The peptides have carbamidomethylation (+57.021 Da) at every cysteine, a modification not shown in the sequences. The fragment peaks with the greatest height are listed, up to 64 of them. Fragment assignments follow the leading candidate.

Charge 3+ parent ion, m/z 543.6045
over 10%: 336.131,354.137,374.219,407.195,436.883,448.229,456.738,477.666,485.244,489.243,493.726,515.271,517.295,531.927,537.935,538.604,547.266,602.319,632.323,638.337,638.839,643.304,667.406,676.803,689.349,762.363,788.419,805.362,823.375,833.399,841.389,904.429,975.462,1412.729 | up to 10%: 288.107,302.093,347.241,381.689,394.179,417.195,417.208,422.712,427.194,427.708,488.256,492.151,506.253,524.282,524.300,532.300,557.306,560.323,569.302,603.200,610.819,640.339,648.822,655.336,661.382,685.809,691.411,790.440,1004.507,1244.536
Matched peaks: y7 at 689.349, b3-H2O at 336.131, y6 at 632.323, precursor-NH3^3 at 537.935, y13 at 1412.729, y8 at 788.419, b7 at 841.389, b7-H2O at 823.375, y5 at 517.295, b3 at 354.137, y12^2 at 638.337, b13-NH3^2 at 676.803, y10^2 at 532.300, internal PDKF at 488.256
Assignment: ESHPDKFVGDEAGLK
How sure: 99%
Alternative assignments: -
Mods: none | Intensity explained: 37% | Bond coverage: 7 of 14 | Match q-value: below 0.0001 | From protein: DnaJ domain-containing protein (SAMN05444388_10799, A0A1M6YBL3) | Order taken from the database: E1-S2, P4-D5, K6-F7, E11-K15

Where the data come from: Origin (species): Flavobacterium johnsoniae. Conditions of this sample: medium: CYE medium. Digestion protease: trypsin. Mass spectrometer: timsTOF Pro.